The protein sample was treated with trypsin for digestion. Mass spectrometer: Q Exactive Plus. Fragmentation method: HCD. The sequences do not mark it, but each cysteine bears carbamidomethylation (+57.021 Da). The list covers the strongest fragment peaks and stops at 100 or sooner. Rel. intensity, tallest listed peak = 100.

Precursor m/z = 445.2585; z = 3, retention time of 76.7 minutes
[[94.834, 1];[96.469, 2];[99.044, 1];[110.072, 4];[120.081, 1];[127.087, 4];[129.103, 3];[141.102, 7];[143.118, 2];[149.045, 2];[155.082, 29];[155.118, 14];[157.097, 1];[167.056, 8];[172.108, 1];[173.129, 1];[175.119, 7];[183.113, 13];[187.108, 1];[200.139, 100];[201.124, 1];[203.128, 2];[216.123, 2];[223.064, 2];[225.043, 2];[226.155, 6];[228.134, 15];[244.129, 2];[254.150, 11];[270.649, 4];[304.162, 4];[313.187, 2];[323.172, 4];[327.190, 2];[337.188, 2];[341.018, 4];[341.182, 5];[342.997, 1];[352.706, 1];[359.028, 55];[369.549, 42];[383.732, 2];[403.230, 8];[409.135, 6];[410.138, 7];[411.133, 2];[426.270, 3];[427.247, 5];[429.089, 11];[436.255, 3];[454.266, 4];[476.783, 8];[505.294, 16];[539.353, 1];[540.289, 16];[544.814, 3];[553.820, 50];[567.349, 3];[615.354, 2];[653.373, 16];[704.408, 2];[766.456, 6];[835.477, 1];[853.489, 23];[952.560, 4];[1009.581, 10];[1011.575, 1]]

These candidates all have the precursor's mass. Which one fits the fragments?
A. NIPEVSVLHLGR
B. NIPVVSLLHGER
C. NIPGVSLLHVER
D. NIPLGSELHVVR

C
Compare the matched b and y ions: 5 for A, 6 for B, 17 for C and 5 for D.

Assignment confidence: confident, 99%
Peak identities: 110.07 -> Imm-H; 127.09 -> internal-PG-CO; 129.10 -> internal-GV-CO; 155.08 -> internal-PG; 157.10 -> internal-GV; 173.13 -> internal-SL-CO; 175.12 -> y1; 183.11 -> internal-SL-H2O; 187.11 -> internal-VS; 200.14 -> a2; 201.12 -> internal-SL; 228.13 -> b2; 244.13 -> internal-GVS; 254.15 -> internal-PGV; 270.65 -> y4^2; 304.16 -> y2; 327.19 -> y5^2; 341.18 -> internal-PGVS; 369.55 -> y10^3; 383.73 -> y6^2; 403.23 -> y3; 427.25 -> y7^2; 454.27 -> internal-PGVSL; 476.78 -> y8^2; 505.29 -> y9^2; 540.29 -> y4; 544.81 -> y10-H2O^2; 553.82 -> y10^2; 567.35 -> internal-PGVSLL; 653.37 -> y5; 766.46 -> y6; 835.48 -> y7-H2O; 853.49 -> y7; 952.56 -> y8; 1009.58 -> y9